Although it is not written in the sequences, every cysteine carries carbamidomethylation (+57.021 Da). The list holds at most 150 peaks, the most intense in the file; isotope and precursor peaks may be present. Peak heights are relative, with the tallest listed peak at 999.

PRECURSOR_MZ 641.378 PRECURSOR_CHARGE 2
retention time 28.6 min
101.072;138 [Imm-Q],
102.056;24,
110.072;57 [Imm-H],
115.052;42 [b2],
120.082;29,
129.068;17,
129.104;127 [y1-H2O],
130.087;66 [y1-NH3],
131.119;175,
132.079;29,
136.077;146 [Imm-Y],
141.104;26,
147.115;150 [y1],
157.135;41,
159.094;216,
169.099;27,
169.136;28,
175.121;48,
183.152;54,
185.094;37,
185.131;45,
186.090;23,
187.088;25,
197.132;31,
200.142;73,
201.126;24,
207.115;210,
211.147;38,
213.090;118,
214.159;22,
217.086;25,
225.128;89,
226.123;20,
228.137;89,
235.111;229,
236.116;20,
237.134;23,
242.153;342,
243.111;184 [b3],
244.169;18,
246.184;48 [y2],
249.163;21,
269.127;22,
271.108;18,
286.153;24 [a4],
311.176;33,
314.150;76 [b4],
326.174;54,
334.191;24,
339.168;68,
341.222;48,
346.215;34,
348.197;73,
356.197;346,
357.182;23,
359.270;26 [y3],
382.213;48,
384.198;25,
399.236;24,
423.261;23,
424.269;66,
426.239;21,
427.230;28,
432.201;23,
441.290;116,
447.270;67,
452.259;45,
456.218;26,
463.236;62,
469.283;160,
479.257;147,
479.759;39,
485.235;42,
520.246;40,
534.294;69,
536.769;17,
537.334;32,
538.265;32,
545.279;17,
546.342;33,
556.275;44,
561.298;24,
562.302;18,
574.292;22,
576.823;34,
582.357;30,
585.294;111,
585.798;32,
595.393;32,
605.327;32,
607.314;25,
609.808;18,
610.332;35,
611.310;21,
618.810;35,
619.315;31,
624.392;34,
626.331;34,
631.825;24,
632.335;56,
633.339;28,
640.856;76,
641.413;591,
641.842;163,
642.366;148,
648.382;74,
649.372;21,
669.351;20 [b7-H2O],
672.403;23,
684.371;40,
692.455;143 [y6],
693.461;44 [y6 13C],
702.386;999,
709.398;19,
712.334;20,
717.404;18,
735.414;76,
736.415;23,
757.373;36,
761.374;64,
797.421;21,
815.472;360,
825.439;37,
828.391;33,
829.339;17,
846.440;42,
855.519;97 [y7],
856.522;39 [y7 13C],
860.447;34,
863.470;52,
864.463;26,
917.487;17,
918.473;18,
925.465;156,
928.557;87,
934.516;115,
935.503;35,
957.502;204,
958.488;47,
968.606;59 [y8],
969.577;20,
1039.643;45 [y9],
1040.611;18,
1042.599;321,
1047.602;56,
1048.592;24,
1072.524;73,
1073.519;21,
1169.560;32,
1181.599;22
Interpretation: GGQALYPHVLVK
Est. probability: 90%
PTMs: none | Matched intensity: 14% | Cleavages seen: 8 of 11 | From protein: Heterogeneous nuclear ribonucleoprotein U-like protein 1 (HNRNPUL1, Q9BUJ2) | Protein positions: 364-375 | Protein's organism: Homo sapiens | Precursor neutral mass: 1280.741 Da

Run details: The sample analysed here came from Homo sapiens. Sample details: strain: HK-2; material: cells. Proteolysis was carried out with trypsin. Note that the data were acquired on Q Exactive with HCD fragmentation.